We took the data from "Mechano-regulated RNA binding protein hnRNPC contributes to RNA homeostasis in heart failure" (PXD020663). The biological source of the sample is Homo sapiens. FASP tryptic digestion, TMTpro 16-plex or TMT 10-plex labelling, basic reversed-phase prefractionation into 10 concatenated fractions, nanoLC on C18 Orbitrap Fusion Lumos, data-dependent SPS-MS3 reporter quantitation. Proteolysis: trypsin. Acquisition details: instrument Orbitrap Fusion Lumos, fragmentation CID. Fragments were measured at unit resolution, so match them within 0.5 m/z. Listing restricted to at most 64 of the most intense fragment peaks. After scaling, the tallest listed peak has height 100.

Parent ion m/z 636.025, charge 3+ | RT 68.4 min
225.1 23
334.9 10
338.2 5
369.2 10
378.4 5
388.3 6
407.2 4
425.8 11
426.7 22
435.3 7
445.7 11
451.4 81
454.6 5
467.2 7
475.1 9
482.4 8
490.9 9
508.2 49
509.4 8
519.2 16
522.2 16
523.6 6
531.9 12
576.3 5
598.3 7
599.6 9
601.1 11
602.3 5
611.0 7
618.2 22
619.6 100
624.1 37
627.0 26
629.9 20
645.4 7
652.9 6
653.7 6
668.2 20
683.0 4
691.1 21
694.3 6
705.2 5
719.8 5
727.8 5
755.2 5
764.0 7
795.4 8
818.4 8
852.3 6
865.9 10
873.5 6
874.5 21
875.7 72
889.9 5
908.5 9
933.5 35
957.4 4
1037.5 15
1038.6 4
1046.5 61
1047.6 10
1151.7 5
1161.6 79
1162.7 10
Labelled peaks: 334.9 y3 2+; 378.4 y4 2+; 435.3 y5 2+; 445.7 b5-H2O 2+; 451.4 y1; 508.2 y2; 519.2 b6 2+; 576.3 b7 2+; 611.0 b8-H2O 2+; 619.6 b8 2+; 629.9 parent-H2O 3+; 668.2 y3; 691.1 b9-H2O 2+; 694.3 b3; 755.2 y4; 795.4 b4; 852.3 y5-NH3; 908.5 b5; 1037.5 b6; 1038.6 b6 iso1; 1151.7 b7
Shortlist: {"(tmtpro)-YILTLENSC(cam)GK(tmtpro)": 0.99}
Modified residues: a TMTpro tag on the N-terminus, carbamidomethylation on C9 and a TMTpro tag on K11
Elemental formula: C72[13C]14H142N16[15N]4O25S
Cleavages seen: 8 of 10
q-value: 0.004
Protein match: Titin (TTN, Q8WZ42)
Species: Homo sapiens
Neutral mass: 1905.053 Da